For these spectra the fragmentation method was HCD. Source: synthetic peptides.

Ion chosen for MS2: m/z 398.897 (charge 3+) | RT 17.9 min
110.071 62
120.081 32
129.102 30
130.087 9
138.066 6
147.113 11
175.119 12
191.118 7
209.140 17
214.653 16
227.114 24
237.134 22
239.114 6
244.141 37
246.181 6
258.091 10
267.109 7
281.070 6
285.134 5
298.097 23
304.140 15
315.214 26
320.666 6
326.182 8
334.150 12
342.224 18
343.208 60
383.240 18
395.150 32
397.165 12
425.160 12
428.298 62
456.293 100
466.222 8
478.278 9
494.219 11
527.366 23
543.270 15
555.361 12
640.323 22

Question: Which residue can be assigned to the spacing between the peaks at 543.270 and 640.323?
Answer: It works out to 97.053, which fits proline (P) (residue mass 97.053).

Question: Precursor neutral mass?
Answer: The calculation (m/z − 1.00728) × 3 returns 1193.669 Da.

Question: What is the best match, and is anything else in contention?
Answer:
- SRVLVPC(+57.02)HVK (99%)

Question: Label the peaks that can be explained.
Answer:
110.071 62 imm H
120.081 32 n/a
129.102 30 y1-H2O
130.087 9 y1-NH3
138.066 6 n/a
147.113 11 y1
175.119 12 n/a
191.118 7 n/a
209.140 17 int HV-CO
214.653 16 n/a
227.114 24 b2-NH3
237.134 22 int HV
239.114 6 n/a
244.141 37 b2
246.181 6 y2
258.091 10 int PC(+57.02)
267.109 7 n/a
281.070 6 n/a
285.134 5 n/a
298.097 23 int C(+57.02)H
304.140 15 n/a
315.214 26 a3
320.666 6 y5 2+
326.182 8 b3-NH3
334.150 12 n/a
342.224 18 n/a
343.208 60 b3
383.240 18 y3
395.150 32 int PC(+57.02)H
397.165 12 int C(+57.02)HV
425.160 12 n/a
428.298 62 a4
456.293 100 b4
466.222 8 n/a
478.278 9 n/a
494.219 11 int VPC(+57.02)H
527.366 23 a5
543.270 15 y4
555.361 12 b5
640.323 22 y5

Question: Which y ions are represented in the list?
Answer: y1, y2, y3, y4 and y5.